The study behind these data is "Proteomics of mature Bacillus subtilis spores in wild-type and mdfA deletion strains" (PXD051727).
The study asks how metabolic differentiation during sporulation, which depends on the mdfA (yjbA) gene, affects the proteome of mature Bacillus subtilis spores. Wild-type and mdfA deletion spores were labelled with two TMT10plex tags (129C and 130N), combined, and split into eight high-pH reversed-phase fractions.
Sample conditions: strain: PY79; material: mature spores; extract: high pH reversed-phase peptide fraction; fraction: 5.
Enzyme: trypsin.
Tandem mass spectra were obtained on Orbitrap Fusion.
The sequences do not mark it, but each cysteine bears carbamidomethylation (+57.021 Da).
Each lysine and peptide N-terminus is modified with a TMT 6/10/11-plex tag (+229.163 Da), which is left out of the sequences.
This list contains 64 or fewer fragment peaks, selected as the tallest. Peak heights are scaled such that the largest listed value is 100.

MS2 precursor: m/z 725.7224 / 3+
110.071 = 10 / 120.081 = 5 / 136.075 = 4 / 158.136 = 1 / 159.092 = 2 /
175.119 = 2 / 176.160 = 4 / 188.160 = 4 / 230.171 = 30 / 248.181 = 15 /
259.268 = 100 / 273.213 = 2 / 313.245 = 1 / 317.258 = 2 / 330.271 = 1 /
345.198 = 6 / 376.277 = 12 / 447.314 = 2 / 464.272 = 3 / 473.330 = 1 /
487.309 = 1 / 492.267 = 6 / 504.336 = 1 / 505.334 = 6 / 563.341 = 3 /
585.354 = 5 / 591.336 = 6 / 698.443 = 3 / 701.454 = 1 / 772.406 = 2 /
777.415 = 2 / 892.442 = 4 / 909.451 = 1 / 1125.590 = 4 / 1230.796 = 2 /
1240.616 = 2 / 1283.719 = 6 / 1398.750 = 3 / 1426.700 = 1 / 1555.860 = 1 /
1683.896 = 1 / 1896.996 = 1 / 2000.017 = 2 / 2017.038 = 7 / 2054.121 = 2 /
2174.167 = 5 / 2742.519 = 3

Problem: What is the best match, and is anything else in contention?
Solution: DFVWN[Deamidated]NCEFKK - 99%

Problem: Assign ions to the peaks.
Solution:
120.08 → immonium F
159.09 → immonium W
230.17 → tag ion
345.20 → b1
376.28 → y1
464.27 → a2
492.27 → b2
563.34 → a3
591.34 → b3
777.42 → b4
892.44 → b5
1283.72 → y6
1398.75 → y7
1683.90 → y9

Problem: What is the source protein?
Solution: Fatty-acid peroxygenase (cypC, O31440), residues 300 to 310.

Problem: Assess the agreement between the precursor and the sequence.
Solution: Calculation gives m/z 725.7219, hence an error of +0.7 ppm.